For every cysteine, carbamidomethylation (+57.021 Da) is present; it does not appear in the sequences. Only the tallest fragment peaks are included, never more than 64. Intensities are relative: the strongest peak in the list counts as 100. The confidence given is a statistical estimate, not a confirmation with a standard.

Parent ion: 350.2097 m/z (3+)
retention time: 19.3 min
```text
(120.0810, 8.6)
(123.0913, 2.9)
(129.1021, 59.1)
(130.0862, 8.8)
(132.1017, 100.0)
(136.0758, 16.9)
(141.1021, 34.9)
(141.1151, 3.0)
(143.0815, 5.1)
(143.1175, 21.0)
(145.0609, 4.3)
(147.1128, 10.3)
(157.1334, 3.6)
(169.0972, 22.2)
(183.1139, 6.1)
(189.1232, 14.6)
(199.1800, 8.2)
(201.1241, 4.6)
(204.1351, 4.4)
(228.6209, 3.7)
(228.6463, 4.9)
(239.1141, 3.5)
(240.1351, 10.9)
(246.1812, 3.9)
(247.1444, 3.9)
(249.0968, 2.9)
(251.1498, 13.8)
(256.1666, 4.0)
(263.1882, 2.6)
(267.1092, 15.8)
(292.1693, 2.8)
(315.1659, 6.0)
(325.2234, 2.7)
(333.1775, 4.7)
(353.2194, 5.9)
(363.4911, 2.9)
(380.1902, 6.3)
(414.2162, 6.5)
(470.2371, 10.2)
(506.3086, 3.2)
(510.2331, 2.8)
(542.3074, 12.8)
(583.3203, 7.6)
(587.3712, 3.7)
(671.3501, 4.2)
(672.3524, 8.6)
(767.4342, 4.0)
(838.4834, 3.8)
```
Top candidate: IPAALIHEGK, probability 90%
Chemical formula: C48H81N13O13
Cleavages seen: 8 of 9
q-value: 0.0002
Neutral mass: 1047.607 Da
Labelled peaks: y1-H2O (129.1021), y1-NH3 (130.0862), y1 (147.1128), y2 (204.1351), y5++ (292.1693), y3-H2O (315.1659), a4 (325.2234), y3 (333.1775), b4 (353.2194), y4 (470.2371), y5 (583.3203), y7 (767.4342), y8 (838.4834)

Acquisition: Proteolysis was carried out with trypsin. The mass spectrometer used was Q Exactive HF, with HCD as the fragmentation method.